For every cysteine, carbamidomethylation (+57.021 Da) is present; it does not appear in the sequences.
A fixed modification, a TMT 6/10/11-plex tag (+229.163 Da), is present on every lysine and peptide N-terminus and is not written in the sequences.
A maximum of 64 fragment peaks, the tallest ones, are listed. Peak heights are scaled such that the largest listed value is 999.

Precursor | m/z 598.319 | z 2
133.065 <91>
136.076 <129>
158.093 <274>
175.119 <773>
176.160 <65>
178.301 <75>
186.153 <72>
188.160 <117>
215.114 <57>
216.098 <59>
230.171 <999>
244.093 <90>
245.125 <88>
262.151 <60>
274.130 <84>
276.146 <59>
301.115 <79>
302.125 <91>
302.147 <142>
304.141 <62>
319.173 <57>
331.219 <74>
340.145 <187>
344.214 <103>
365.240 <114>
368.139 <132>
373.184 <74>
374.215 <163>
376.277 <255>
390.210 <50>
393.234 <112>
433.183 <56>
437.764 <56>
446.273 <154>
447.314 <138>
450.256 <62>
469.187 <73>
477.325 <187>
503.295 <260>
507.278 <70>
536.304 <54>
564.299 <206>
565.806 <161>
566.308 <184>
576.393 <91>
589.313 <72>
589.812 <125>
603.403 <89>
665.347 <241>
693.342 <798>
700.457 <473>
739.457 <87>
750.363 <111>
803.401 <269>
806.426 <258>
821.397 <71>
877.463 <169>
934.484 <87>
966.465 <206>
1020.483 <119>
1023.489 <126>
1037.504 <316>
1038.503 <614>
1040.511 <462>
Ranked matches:
* YGNELAGSR (confidence 0.99)
Mods: only the fixed ones | Share of listed intensity explained: 49% | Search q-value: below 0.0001 | Protein match: Testican-1 (Spock1, Q62288) | Location: 364-372 | Organism: Mus musculus | Observed mass: 1194.623 Da
Ions assigned: y1 (175.119) | y2 (262.151) | y3 (319.173) | y4 (390.210) | y5 (503.295) | y8 (803.401) | b1 (393.234) | b2 (450.256) | b3 (564.299) | b4 (693.342) | b5 (806.426) | b6 (877.463) | b7 (934.484) | y1-NH3 (158.093) | y2-NH3 (245.125) | y3-NH3 (302.147) | y4-NH3 (373.184) | a1 (365.240) | a3 (536.304) | a4 (665.347) | precursor-H2O++ (589.313) | AGS internal (216.098) | GNE internal (301.115) | imm(Y) (136.076) | whole tag (230.171)

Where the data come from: Derived from Mus musculus. Sample details: material: spinal cord, Triton X-100 insoluble fraction; extract: 0.5% Triton X-100 insoluble fraction. The enzyme used for digestion was trypsin. Analysis was carried out on Orbitrap Fusion Lumos.